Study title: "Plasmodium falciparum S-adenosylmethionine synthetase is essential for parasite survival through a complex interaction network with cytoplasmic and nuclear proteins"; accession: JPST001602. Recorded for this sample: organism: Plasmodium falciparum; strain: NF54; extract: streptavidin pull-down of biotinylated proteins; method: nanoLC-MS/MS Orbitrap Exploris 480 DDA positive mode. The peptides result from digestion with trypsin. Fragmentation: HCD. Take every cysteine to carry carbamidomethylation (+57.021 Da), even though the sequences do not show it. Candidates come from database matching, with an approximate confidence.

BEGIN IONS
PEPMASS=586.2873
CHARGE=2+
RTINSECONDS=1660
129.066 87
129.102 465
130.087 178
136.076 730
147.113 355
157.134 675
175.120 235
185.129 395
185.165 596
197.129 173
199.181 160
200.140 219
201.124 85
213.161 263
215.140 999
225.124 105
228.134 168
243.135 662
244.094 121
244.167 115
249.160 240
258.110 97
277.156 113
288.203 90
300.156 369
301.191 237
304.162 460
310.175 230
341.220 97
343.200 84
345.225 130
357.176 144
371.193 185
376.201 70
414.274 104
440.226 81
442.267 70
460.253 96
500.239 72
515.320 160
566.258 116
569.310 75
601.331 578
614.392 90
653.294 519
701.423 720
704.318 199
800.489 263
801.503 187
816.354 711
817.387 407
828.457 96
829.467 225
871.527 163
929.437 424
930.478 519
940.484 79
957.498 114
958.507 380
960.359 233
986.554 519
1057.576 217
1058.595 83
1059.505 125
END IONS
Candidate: EIIYSFDER
Confidence: firm
Modified residues: none | Chemical formula: C53H78N12O18 | Theoretical neutral mass: 1170.5557 Da | Precursor mass error: +3.7 ppm | Share of listed intensity explained: 29% | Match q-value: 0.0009 | Observed mass: 1170.560 Da
What each peak is: 215.140 is a2, 136.076 is imm Y, 816.354 is y6, 243.135 is b2, 653.294 is y5, 304.162 is y2, 929.437 is y7, 175.120 is y1, 566.258 is y4, 225.124 is b2-18
Apparently also in the isolation window: LADAVSVTLGPK, charge 2, m/z 585.84; its peaks: 147.113 is y1, 185.129 is b2, 244.167 is y2, 300.156 is b3, 371.193 is b4, 414.274 is y4, 515.320 is y5, 614.392 is y6, 701.423 is y7, 800.489 is y8, 871.527 is y9, 986.554 is y10